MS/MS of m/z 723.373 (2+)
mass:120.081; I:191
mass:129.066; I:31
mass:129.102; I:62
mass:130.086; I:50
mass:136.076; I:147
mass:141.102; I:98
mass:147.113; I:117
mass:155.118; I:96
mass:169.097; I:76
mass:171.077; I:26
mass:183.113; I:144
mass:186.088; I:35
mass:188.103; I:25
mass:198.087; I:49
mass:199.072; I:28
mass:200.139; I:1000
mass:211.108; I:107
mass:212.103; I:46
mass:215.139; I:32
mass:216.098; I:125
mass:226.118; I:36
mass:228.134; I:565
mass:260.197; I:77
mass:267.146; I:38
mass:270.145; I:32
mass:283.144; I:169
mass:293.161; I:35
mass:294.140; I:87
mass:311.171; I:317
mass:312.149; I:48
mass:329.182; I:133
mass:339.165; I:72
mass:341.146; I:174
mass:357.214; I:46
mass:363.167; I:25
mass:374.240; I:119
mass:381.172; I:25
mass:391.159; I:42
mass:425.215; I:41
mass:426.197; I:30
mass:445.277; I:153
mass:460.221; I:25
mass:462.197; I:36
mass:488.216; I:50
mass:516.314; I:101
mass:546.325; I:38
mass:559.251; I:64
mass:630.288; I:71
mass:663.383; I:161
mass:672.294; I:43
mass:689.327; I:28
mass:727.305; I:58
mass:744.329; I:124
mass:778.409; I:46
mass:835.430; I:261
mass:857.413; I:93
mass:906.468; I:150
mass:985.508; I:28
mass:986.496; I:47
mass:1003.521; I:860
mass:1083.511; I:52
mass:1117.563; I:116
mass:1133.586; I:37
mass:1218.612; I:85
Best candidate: NLTNPAGDFAANIK, very high
Theoretical neutral mass: 1444.7310 Da | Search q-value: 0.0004 | Neutral mass: 1444.731 Da | Stretches of unproven order: N1-L2
Peak identities:
147.11  y1
260.20  y2
374.24  y3
445.28  y4
516.31  y5
663.38  y6
778.41  y7
835.43  y8
906.47  y9
1003.52  y10
1117.56  y11
1218.61  y12
228.13  b2
329.18  b3
129.10  y1-H2O
130.09  y1-NH3
357.21  y3-NH3
985.51  y10-H2O
986.50  y10-NH3
211.11  b2-NH3
311.17  b3-H2O
425.22  b4-H2O
426.20  b4-NH3
200.14  a2
129.07  int AG
141.10  int PA-CO
169.10  int PA
186.09  int AN
188.10  int TN-CO
198.09  int TN-H2O
212.10  int NP
215.14  int LT
216.10  int TN
226.12  int PAG
341.15  int PAGD
391.16  int AGDF
488.22  int PAGDF
559.25  int PAGDFA
120.08  imm. F

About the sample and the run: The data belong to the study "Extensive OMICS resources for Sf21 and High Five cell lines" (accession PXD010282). Species in the dataset: Spodoptera frugiperda and Trichoplusia ni. The sample: strain: Sf21; material: cells; extract: tryptic peptides, high pH reversed-phase prefractionated; method: MaxQuant Andromeda peak list, HCD FTMS. Peptides were generated by digestion with trypsin. Multiply charged fragments may be listed at their singly charged m/z, since the data were charge-deconvoluted.